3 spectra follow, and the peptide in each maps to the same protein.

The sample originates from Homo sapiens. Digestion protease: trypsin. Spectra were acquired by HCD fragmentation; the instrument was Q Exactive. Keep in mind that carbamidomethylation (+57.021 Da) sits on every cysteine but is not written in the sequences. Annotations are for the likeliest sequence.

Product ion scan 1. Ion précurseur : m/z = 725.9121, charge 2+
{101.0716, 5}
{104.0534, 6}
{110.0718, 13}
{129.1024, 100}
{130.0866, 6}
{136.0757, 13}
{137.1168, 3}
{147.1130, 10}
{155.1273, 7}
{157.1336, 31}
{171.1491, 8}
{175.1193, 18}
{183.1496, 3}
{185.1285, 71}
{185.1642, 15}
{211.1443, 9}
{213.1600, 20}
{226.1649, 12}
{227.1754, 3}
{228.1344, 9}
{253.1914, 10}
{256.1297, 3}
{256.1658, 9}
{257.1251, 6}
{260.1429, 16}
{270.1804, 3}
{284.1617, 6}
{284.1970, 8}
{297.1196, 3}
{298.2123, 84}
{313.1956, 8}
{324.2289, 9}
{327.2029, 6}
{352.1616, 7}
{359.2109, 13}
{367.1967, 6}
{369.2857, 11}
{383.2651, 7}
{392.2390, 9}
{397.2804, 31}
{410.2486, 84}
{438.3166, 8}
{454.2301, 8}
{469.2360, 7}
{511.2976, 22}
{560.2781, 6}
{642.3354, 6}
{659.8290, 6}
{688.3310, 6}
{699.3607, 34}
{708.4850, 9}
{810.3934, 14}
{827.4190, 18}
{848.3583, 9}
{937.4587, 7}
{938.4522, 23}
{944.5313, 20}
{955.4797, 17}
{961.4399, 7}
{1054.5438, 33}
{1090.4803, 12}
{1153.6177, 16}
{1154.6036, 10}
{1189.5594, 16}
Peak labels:
- Q immonium, 101.0716
- M immonium, 104.0534
- y1-H2O, 137.1168
- y1, 155.1273
- a2, 157.1336
- b2, 185.1285
- IV-CO internal, 185.1642
- IV internal, 213.1600
- y2, 226.1649
- LI internal, 227.1754
- VQ internal, 228.1344
- PSA internal, 256.1297
- QQ internal, 257.1251
- b3, 298.2123
- y3, 313.1956
- VVQ internal, 327.2029
- a4, 369.2857
- y4-H2O, 392.2390
- b4, 397.2804
- y4, 410.2486
- y9-H2O^2, 469.2360
- y5, 511.2976
- y6, 642.3354
- y7, 699.3607
- y8-NH3, 810.3934
- y8, 827.4190
- y9-H2O, 937.4587
- y9-NH3, 938.4522
- y9, 955.4797
- y10, 1054.5438
- y11, 1153.6177
Call: ALIVVQQGMTPSAK(+8.01) [99%]

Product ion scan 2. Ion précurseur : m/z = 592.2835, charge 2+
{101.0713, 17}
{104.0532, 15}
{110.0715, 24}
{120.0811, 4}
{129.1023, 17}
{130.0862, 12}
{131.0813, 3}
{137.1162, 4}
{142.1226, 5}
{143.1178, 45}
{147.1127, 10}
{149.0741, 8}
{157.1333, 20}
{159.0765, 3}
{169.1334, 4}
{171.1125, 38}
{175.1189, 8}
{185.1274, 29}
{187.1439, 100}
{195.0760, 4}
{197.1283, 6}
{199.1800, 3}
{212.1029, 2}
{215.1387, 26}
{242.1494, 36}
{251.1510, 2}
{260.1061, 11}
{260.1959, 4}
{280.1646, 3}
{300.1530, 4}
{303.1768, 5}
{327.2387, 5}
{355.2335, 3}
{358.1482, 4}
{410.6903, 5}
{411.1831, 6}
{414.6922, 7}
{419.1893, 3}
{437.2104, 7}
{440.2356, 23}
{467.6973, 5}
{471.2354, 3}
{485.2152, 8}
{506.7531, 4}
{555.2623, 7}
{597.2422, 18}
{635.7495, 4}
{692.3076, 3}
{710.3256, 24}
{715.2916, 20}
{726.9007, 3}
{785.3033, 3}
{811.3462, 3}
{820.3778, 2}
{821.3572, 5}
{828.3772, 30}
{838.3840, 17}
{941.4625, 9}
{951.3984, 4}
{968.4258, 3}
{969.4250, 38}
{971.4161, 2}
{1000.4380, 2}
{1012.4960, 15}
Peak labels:
- Q immonium, 101.0713
- M immonium, 104.0532
- H immonium, 110.0715
- y1, 185.1274
- a2, 187.1439
- b2-H2O, 197.1283
- b2, 215.1387
- QL internal, 242.1494
- MQ internal, 260.1061
- y2, 300.1530
- y6-H2O^2, 410.6903
- y6-NH3^2, 411.1831
- y3, 437.2104
- y7^2, 485.2152
- y4, 597.2422
- y5, 710.3256
- y6-H2O, 820.3778
- y6-NH3, 821.3572
- y6, 838.3840
- y7, 969.4250
Call: TIMQLCHDR(+10.01) [99%]

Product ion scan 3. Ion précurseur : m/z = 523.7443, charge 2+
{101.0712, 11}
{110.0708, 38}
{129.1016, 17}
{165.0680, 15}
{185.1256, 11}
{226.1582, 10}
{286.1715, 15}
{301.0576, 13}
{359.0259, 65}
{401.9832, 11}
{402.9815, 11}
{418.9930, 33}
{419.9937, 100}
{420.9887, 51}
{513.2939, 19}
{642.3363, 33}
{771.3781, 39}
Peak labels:
- Q immonium, 101.0712
- y1, 185.1256
- y2, 286.1715
- y4, 513.2939
- y5, 642.3363
- y6, 771.3781
Call: M(+15.99)QEENITR(+10.01) [99%]

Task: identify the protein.
DNA-directed RNA polymerases I, II, and III subunit RPABC1 (POLR2E, P19388).

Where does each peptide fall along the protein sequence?
TIMQLCHDR (16-24), MQEENITR (94-101), ALIVVQQGMTPSAK (102-115).

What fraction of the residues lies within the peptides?
The covered part amounts to 31 of 210 residues (15%).